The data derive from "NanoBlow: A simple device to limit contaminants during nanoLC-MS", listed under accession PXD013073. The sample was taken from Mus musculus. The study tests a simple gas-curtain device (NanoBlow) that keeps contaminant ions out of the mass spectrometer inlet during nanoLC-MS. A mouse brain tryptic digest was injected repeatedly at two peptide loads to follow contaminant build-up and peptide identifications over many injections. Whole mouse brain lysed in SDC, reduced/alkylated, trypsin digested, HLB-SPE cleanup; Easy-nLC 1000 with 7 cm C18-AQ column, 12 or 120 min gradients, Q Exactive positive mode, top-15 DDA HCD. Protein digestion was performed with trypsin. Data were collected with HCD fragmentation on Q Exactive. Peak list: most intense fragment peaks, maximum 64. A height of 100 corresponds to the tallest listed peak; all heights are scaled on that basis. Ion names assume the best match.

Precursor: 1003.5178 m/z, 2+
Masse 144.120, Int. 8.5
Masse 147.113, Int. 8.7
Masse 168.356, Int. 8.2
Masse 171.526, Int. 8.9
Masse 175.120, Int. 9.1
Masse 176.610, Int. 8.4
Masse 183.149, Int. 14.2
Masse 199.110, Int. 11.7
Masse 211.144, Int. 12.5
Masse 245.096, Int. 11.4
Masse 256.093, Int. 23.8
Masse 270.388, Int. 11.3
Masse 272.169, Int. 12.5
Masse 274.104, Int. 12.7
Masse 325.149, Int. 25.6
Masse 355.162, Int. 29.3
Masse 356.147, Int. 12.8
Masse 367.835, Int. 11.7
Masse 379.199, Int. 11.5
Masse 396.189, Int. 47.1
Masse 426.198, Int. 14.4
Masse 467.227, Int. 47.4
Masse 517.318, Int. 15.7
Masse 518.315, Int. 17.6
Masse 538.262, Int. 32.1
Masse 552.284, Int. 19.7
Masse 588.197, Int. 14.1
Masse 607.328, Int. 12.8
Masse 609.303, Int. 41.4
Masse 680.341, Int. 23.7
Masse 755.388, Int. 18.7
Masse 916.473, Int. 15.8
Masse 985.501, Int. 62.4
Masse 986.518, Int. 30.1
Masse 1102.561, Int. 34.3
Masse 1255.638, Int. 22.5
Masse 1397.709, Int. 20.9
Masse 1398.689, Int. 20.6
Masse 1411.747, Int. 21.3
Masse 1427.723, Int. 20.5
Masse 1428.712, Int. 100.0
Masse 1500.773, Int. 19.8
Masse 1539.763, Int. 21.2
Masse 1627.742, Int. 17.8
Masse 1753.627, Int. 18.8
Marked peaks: 147.113 [y(1)] | 755.388 [y(7)] | 1255.638 [y(12)] | 1397.709 [y(14)] | 1539.763 [y(16)] | 325.149 [b(4)] | 396.189 [b(5)] | 467.227 [b(6)] | 538.262 [b(7)] | 609.303 [b(8)] | 680.341 [b(9)]
Top hit: [Gln->pyro-Glu]-QAAAAAAAAAATAAWTGTTFTK, 0.90
Mods: cyclisation to pyroglutamate on the N-terminus
Molecular formula: C89H136N24O29
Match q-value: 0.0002
Protein match: Zinc finger RNA-binding protein (Zfr, O88532)
Position in protein: 289-310
Observed mass: 2005.021 Da
Order not shown by the fragments: Q1-A4, A11-W15, T16-T21